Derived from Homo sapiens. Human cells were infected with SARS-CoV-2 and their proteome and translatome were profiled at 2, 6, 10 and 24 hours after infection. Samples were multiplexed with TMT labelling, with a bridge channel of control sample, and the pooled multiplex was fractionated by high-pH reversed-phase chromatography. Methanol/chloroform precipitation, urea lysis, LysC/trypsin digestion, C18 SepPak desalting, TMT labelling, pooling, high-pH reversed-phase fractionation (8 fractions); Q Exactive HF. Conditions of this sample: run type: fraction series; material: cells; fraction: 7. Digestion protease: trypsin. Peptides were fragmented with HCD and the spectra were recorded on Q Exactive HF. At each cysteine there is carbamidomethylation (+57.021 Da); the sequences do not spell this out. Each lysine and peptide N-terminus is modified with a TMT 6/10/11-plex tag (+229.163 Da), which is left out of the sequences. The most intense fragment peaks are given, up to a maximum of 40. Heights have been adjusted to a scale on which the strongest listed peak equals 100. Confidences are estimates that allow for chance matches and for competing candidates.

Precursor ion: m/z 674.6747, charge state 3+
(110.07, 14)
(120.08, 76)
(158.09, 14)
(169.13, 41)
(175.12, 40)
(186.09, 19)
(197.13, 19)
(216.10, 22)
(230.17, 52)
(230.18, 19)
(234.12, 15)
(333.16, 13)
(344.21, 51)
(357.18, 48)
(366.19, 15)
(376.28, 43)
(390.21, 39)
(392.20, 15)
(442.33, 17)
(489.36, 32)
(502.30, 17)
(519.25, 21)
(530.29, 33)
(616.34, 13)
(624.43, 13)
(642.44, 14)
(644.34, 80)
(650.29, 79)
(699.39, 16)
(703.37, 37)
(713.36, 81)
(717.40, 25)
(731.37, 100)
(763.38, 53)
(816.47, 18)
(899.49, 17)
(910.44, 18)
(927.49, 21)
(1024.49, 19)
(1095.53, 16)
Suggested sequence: NWNSPVANFIMESQR
P(correct): 0.99
Formula: C86[13C]4H137N24[15N]O26S
Precursor error: +1.5 ppm
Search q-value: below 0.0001
Protein: Aspartate--tRNA ligase, mitochondrial (DARS2, Q6PI48)
Residues: 409-423
Organism: Homo sapiens
Observed mass: 2021.002 Da
Peaks accounted for:
- Imm-F, 120.08
- y1-NH3, 158.09
- int(PV-CO), 169.13
- y1, 175.12
- int(AN), 186.09
- int(PV), 197.13
- int(SQ), 216.10
- tag ion, 230.17
- int(ANF), 333.16
- b1, 344.21
- y3, 390.21
- int(FIM), 392.20
- a2, 502.30
- y4, 519.25
- b2, 530.29
- a3, 616.34
- b3, 644.34
- y5, 650.29
- a4, 703.37
- b4-H2O, 713.36
- b4, 731.37
- y6, 763.38
- a6, 899.49
- y7, 910.44
- b6, 927.49
- y8, 1024.49
- y9, 1095.53